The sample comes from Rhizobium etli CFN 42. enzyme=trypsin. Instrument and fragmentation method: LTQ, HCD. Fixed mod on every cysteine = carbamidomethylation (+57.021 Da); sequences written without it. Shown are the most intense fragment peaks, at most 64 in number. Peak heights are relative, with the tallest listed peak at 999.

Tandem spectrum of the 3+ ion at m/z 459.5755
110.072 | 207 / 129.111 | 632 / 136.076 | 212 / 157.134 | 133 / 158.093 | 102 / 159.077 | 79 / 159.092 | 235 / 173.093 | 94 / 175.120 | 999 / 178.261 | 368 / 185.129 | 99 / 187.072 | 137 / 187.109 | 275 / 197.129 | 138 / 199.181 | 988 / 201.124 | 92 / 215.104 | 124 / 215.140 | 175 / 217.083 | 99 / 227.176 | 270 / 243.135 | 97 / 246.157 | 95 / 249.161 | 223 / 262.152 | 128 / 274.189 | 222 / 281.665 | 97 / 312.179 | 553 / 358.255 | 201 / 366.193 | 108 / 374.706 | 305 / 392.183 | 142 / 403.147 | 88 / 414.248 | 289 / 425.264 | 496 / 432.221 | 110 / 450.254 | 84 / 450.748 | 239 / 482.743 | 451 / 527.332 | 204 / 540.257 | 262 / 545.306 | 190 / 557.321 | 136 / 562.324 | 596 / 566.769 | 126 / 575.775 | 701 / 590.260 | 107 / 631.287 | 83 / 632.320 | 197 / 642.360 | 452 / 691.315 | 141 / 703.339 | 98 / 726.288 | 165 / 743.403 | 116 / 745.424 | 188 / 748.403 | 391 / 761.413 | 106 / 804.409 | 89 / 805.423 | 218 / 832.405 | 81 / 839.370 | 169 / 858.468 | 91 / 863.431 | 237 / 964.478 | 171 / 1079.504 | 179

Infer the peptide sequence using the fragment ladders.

Precursor m/z = 459.5755, charge = 3+, neutral mass = 1375.705 Da.

Start at 19.018 (water plus a proton) and follow the y series from the C-terminus:
y1 175.120: +156.102 = R
y2 312.179: +137.059 = H
y3 425.264: +113.085 = L/I
y4 562.324: +137.060 = H
y5 748.403: +186.079 = W
y6 863.431: +115.028 = D
y7 964.478: +101.047 = T
y8 1079.504: +115.026 = D
The last y ion falls 297.21 short of MH+, which corresponds to an unresolved gap

These steps get as far as [297.21]DTDWHLHR, leaving the gaps open. I and L are not distinguished.

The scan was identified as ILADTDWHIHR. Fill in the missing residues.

ILA weighs 297.205, for the gap of 297.21.
Total: 1375.700 Da calculated, 1375.705 Da from the precursor.

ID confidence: 0.99
What each peak is:
- 175.120: y1 +R
- 312.179: y2 +H
- 425.264: y3 +I
- 562.324: y4 +H
- 281.665: y4^2
- 748.403: y5 +W
- 374.706: y5^2
- 863.431: y6 +D
- 432.221: y6^2
- 964.478: y7 +T
- 482.743: y7^2
- 1079.504: y8 +D
- 540.257: y8^2
- 575.775: y9^2 +A
- 632.320: y10^2 +L
- 227.176: b2 +IL
- 158.093: y1-17
- 366.193: y5-17^2
- 566.769: y9-18^2
- 199.181: a2
- 157.134: int(LA-28)
- 159.077: int(AD-28)
- 185.129: int(LA)
- 187.072: int(AD)
- 217.083: int(DT)
- 403.147: int(ADTD)
- 110.072: immonium H
- 159.092: immonium W